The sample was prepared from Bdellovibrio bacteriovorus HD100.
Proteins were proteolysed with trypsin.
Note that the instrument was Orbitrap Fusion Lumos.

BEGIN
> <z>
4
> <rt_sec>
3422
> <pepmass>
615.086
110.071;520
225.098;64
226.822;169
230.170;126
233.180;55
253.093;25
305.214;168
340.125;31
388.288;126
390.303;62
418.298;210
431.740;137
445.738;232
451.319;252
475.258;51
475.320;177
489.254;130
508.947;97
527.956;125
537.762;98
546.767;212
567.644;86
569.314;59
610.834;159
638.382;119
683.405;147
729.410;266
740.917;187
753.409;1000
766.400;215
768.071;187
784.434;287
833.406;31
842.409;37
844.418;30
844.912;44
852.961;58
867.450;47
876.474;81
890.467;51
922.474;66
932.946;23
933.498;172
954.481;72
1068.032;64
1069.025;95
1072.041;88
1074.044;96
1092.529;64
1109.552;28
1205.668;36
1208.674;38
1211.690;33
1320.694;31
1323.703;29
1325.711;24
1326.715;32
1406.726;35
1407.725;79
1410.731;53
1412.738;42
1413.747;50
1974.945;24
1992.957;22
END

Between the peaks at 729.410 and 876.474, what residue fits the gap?
The residue mass of phenylalanine (F) is 147.068, which matches the gap of 147.064.

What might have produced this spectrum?
(+304.21)-IGYDHSDK(+304.21)GFDYK(+304.21), confident

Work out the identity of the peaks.
753.409: b4, 110.071: Imm-H, 784.434: y8^2, 729.410: y3, 451.319: y1, 445.738: b5^2, 546.767: b7^2, 418.298: b1, 740.917: y7^2, 475.320: b2, 933.498: y5, 305.214: intact tag, 610.834: precursor-17^4, 683.405: y6^2, 489.254: b6^2, 527.956: b9^3, 638.382: b3, 537.762: b7-18^2, 508.947: b8^3, 876.474: y4, 922.474: b11^2, 1092.529: b7, 225.098: HS internal, 390.303: a1, 852.961: y9^2, 890.467: b5, 340.125: DHS internal, 253.093: DH internal

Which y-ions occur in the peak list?
y1, y3, y4, y5, y6, y7, y8 and y9.